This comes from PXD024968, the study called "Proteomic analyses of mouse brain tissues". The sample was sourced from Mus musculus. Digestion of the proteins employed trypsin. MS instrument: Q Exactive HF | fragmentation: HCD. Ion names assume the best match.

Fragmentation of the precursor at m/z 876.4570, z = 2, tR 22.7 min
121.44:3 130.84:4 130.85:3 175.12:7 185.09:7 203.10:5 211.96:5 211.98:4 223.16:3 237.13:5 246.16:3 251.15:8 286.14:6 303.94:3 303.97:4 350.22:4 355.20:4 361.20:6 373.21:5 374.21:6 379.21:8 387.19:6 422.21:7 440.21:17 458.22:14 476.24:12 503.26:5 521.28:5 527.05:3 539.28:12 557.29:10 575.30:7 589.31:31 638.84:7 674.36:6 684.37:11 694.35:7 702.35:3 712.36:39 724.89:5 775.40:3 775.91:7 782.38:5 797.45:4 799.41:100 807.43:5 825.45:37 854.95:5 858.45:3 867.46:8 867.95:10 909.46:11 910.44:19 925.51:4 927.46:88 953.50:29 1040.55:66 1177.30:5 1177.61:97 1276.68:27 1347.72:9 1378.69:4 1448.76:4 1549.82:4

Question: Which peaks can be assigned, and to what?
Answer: y1 +R (175.12), y2 +A (246.16), y3 +Q (374.21), y4 +E (503.26), y6 +AQ (702.35), y7 +P (799.41), y8 +Q (927.46), y9 +I (1040.55), y10 +H (1177.61), y10(2+) (589.31), y11 +V (1276.68), y11(2+) (638.84), y12 +A (1347.72), y12(2+) (674.36), y13 +T (1448.76), y13(2+) (724.89), y14 +T (1549.82), y14(2+) (775.40), b2 +TT (203.10), b5 +TTA (476.24), b6 +V (575.30), b7 +H (712.36), b8 +I (825.45), b9 +Q (953.50), b13 (1378.69), y7-17 (782.38), y8-18 (909.46), y8-17 (910.44), b2-18 (185.09), b3-18 (286.14), b4-18 (387.19), b5-18 (458.22), b6-18 (557.29), b7-18 (694.35), b8-18 (807.43), a7 (684.37), a8 (797.45), a9 (925.51), precursor-18(2+) (867.46), precursor-17(2+) (867.95), int HI-28 (223.16), int VH (237.13), int HI (251.15), int VHI (350.22), int TTAV (373.21), int HIQ (379.21)

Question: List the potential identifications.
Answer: TTTTAVHIQPAQEQAR (prob. 0.99)

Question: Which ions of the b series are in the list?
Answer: b2, b5, b6, b7, b8, b9 and b13.

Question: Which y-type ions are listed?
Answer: y1, y2, y3, y4, y6, y7, y8, y9, y10, y11, y12, y13 and y14.